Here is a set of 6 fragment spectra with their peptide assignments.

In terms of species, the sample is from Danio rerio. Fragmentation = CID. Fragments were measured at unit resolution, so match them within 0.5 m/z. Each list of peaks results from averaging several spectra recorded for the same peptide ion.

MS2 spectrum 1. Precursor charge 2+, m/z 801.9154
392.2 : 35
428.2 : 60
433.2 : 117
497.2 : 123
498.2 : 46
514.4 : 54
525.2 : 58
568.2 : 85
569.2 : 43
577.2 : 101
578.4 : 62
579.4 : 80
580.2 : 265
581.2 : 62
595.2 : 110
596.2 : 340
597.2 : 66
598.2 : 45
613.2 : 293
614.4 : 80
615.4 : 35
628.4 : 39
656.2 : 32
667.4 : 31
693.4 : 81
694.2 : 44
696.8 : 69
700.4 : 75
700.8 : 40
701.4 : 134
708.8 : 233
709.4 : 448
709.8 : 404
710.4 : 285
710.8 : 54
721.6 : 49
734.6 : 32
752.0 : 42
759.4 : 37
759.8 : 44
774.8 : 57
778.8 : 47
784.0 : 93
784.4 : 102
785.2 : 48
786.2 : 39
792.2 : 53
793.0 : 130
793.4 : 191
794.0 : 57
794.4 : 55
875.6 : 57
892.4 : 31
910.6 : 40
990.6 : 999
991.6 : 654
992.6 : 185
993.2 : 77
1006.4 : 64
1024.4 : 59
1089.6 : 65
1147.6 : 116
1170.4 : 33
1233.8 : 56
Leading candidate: ANPSSGVPSLIFSNGR, 0.99
Formula: C69H111N21O23; Share of listed intensity explained: 53%
Ions assigned: 433.2 [y4]; 497.2 [b6-NH3]; 498.2 [b6-NH3 13C]; 514.4 [b6]; 580.2 [y5]; 581.2 [y5 13C]; 595.2 [b7-H2O]; 596.2 [b7-NH3]; 597.2 [b7-NH3 13C]; 613.2 [b7]; 693.4 [y6]; 709.4 [y14++]; 793.0 [prec-H2O++]; 875.6 [y8-H2O]; 892.4 [b10-H2O]; 910.6 [b10]; 990.6 [y9]; 991.6 [y9 13C]; 1089.6 [y10]; 1233.8 [y12]

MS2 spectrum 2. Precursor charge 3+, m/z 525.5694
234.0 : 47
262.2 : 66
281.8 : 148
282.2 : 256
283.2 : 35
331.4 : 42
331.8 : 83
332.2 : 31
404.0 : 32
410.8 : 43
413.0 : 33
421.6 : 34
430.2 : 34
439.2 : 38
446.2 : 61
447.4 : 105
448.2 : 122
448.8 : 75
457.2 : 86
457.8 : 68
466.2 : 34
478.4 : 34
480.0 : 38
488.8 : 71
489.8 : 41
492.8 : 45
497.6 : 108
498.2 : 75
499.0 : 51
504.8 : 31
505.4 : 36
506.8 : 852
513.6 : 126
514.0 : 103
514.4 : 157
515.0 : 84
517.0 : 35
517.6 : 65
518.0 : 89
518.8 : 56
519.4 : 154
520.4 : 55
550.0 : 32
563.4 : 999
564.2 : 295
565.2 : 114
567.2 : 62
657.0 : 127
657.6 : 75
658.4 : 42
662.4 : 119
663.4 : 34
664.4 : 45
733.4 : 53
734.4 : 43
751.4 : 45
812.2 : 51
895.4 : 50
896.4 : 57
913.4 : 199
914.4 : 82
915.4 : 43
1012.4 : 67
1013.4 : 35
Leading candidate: NFSSMSTSAVPM(ox)GSR, 0.99
Formula: C63H103N19O24S2; Share of listed intensity explained: 49%
Ions assigned: 282.2 [y5++]; 331.8 [y6++]; 410.8 [y8++]; 448.2 [y4-H2O or b9-H2O++]; 457.2 [b9++]; 466.2 [y4]; 504.8 [y10++]; 506.8 [b10++]; 563.4 [y5]; 567.2 [b5]; 662.4 [y6]; 663.4 [y6 13C]; 733.4 [y7]; 913.4 [b9]; 914.4 [b9 13C]; 1012.4 [b10]; 1013.4 [b10 13C]

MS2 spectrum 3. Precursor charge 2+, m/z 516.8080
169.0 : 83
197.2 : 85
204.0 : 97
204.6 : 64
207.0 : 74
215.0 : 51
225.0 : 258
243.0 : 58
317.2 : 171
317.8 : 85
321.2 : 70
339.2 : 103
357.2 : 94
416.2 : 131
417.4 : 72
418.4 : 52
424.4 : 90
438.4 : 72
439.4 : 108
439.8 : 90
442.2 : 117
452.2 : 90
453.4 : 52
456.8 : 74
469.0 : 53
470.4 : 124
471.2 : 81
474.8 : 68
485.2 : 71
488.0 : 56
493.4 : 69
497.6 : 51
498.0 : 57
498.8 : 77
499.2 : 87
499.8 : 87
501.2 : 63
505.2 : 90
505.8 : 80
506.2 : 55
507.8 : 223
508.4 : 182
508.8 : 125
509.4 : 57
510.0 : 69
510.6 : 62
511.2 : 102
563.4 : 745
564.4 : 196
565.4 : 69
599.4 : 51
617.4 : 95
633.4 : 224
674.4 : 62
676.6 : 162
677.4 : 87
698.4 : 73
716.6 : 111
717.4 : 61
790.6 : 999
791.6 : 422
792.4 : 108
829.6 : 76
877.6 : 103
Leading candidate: IENIFVAVK, 0.99
Formula: C49H81N11O13; Share of listed intensity explained: 50%
Ions assigned: 243.0 [b2]; 317.2 [y3]; 339.2 [b3-H2O]; 357.2 [b3]; 416.2 [y4]; 470.4 [b4]; 507.8 [prec-H2O++]; 563.4 [y5]; 564.4 [y5 13C]; 599.4 [b5-H2O]; 617.4 [b5]; 676.6 [y6]; 677.4 [y6 13C]; 698.4 [b6-H2O]; 716.6 [b6]; 717.4 [b6 13C]; 790.6 [y7]; 791.6 [y7 13C]

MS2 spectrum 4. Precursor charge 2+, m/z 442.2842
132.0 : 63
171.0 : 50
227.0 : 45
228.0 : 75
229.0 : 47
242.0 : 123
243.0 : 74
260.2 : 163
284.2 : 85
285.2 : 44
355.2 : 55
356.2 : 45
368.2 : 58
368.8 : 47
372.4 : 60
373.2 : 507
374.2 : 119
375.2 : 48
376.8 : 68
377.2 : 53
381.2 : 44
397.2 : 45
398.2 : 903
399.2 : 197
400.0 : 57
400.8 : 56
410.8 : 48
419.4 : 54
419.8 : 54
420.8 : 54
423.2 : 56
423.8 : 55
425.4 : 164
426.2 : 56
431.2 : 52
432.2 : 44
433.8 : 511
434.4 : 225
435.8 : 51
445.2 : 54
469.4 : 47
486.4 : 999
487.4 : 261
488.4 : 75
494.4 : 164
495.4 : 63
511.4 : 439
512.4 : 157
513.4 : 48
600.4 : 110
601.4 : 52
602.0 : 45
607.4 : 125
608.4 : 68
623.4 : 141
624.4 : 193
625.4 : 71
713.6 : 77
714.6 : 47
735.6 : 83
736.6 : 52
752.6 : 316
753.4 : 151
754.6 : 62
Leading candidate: GILNILQL, 0.99
Formula: C41H74N10O11; Share of listed intensity explained: 61%
Ions assigned: 260.2 [y2]; 284.2 [b3]; 373.2 [y3]; 374.2 [y3 13C]; 381.2 [b4-NH3]; 398.2 [b4]; 399.2 [b4 13C]; 469.4 [y4-NH3]; 486.4 [y4]; 487.4 [y4 13C]; 494.4 [b5-NH3]; 495.4 [b5-NH3 13C]; 511.4 [b5]; 512.4 [b5 13C]; 600.4 [y5]; 601.4 [y5 13C]; 607.4 [b6-NH3]; 624.4 [b6]; 625.4 [b6 13C]; 752.6 [b7]; 753.4 [b7 13C]

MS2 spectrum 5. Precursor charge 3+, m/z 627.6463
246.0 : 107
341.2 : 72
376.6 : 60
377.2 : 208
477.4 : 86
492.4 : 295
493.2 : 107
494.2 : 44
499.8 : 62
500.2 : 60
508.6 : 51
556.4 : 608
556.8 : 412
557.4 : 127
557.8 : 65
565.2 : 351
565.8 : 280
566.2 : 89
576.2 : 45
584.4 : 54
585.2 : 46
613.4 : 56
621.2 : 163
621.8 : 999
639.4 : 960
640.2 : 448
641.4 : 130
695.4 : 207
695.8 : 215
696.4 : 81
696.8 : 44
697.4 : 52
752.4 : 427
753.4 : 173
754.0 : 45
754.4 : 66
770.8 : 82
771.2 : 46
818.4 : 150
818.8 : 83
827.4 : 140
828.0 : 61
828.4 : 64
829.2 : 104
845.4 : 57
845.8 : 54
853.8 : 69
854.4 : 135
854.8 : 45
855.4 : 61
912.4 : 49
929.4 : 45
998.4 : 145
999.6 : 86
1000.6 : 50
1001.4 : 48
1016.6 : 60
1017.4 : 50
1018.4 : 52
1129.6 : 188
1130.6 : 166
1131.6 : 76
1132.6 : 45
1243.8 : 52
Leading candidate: NLINEDVMSLLFDMAR, 0.99
Formula: C81H133N21O26S2; Share of listed intensity explained: 51%
Ions assigned: 246.0 [y2]; 341.2 [b3]; 377.2 [y3]; 492.4 [y4]; 493.2 [y4 13C]; 499.8 [b9-H2O++]; 556.4 [b10-H2O++ or a5]; 565.2 [b10++]; 584.4 [b5]; 639.4 [y5]; 695.8 [b12++]; 752.4 [y6]; 753.4 [y6 13C]; 770.8 [y13++]; 818.4 [b14++ or y14-H2O++]; 827.4 [y14++]; 854.4 [b15++]; 912.4 [b8-NH3]; 929.4 [b8]; 998.4 [b9-H2O]; 999.6 [b9-H2O 13C]; 1016.6 [b9]; 1129.6 [b10]; 1130.6 [b10 13C]

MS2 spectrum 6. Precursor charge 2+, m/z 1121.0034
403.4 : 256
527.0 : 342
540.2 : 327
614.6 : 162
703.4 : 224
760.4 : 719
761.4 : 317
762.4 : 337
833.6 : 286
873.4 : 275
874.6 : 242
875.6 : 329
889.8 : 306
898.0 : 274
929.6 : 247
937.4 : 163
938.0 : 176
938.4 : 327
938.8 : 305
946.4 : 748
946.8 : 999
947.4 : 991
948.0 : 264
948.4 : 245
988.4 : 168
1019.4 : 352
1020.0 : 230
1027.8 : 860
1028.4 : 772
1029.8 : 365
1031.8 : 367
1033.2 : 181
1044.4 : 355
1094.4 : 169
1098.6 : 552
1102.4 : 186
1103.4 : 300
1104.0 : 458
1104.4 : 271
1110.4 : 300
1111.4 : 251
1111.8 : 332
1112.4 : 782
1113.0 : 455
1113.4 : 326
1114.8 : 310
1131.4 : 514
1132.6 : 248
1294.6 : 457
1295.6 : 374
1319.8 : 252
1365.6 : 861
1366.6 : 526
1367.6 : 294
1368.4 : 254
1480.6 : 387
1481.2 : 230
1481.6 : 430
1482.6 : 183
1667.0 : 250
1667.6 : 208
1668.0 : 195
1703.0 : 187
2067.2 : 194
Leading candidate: GEYPQWDAYSGNLGYHVER, 0.99
Formula: C101H137N27O32; Share of listed intensity explained: 44%
Ions assigned: 540.2 [y4]; 703.4 [y5]; 760.4 [y6]; 761.4 [y6 13C]; 873.4 [y7]; 898.0 [y15++]; 937.4 [y16-H2O++]; 946.4 [y16++]; 947.4 [b8]; 1027.8 [y17++]; 1044.4 [y9]; 1110.4 [b9]; 1111.4 [b9 13C]; 1111.8 [prec-H2O++]; 1131.4 [y10]; 1132.6 [y10 13C]; 1294.6 [y11]; 1295.6 [y11 13C]; 1365.6 [y12]; 1366.6 [y12 13C]; 1480.6 [y13]; 1481.6 [b13]; 1482.6 [b13 13C]